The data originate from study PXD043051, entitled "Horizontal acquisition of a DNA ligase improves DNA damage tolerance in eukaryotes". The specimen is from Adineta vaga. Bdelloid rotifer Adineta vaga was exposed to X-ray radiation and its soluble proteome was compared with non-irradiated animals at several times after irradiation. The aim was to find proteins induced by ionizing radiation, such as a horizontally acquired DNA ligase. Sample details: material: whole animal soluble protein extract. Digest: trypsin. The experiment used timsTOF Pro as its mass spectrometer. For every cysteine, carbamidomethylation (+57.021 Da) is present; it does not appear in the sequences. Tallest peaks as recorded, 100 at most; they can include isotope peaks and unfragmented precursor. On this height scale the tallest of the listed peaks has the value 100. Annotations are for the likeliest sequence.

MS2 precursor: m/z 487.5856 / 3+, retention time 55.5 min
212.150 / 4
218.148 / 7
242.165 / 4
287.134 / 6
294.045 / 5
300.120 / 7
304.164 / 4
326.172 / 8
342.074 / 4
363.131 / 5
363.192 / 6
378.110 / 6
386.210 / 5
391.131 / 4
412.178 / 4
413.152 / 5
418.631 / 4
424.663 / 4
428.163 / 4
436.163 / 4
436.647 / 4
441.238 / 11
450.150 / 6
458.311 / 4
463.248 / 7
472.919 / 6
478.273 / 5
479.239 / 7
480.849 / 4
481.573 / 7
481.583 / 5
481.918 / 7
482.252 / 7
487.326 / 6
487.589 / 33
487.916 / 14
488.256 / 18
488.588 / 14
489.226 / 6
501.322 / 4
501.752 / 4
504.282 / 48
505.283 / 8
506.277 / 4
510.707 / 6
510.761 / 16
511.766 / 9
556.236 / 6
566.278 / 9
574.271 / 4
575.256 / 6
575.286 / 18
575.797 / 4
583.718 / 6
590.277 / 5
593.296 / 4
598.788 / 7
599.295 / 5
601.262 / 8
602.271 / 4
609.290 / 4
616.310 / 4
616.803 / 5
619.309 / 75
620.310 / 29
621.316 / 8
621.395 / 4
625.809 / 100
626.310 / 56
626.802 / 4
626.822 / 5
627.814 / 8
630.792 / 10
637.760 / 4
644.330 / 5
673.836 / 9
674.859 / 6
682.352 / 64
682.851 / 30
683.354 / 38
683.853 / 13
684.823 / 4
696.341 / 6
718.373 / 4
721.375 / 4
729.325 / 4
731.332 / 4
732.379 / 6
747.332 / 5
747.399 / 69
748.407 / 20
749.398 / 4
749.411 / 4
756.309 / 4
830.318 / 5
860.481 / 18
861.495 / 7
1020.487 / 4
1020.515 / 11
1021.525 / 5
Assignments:
| m/z | ion |
|---|---|
| 304.16 | y2 +ER |
| 504.28 | y4 +TV |
| 619.31 | y5 +D |
| 747.40 | y6 +K |
| 860.48 | y7 +L |
| 1020.52 | y8 +C |
| 510.76 | y8++ |
| 575.29 | y9++ +E |
| 625.81 | y10++ +T |
| 682.35 | y11++ +L |
| 441.24 | b4 |
| 601.26 | b5 +C |
| 479.24 | b8++ +LKD |
| 287.13 | y2-NH3 |
| 386.21 | y3-NH3 |
| 501.75 | y8-H2O++ |
| 566.28 | y9-H2O++ |
| 616.80 | y10-H2O++ |
| 673.84 | y11-NH3++ |
| 696.34 | b6-H2O |
| 481.58 | parent-H2O+++ |
| 481.92 | parent-NH3+++ |
| 487.59 | parent+++ |
| 391.13 | int. TEC |
| 482.25 | parent-NH3+++ isotope |
| 505.28 | y4 isotope |
| 602.27 | b5 isotope |
| 620.31 | y5 isotope |
| 621.32 | y5 2nd isotope |
| 626.31 | y10++ isotope |
| 682.85 | y11++ isotope |
| 683.35 | y11++ 2nd isotope |
| 683.85 | y11++ 3rd isotope |
| 748.41 | y6 isotope |
| 749.41 | y6 2nd isotope |
| 1021.53 | y8 isotope |
Potential peptides:
1. PLTECLKDTVER (high)
Elemental formula: C61H105N17O22S
Calculated mass: 1459.7341 Da
Precursor error: +0.6 ppm
Backbone bonds with an ion: 9 of 11
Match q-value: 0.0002